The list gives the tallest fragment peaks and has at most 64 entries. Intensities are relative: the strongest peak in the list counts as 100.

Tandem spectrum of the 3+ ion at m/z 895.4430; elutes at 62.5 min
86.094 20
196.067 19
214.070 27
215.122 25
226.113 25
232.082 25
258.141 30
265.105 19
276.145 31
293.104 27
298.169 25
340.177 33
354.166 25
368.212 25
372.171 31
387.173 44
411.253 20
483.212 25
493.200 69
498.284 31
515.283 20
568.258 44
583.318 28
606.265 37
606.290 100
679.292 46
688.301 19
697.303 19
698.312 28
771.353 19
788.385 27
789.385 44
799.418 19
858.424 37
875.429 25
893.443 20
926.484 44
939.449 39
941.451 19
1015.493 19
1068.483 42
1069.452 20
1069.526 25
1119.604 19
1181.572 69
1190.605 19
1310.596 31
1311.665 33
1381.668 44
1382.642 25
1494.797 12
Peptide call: (cam)-SSFNISLSPSLLAEIEEIEYEEK (0.40)
Neutral mass: 2683.307 Da
Ions assigned: y4 568.258, y5 697.303, y7 939.449, y8 1068.483, y9 1181.572, y10 1310.596, b4 493.200, b5 606.290, b8 893.443, b11 1190.605, y2-H2O 258.141, y5-H2O 679.292, b7-H2O 788.385, b7-NH3 789.385, b8-H2O 875.429, Imm-L/I 86.094

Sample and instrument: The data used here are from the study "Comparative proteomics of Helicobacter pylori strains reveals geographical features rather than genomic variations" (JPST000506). The sample: organism: Helicobacter pylori. Cleaved with trypsin.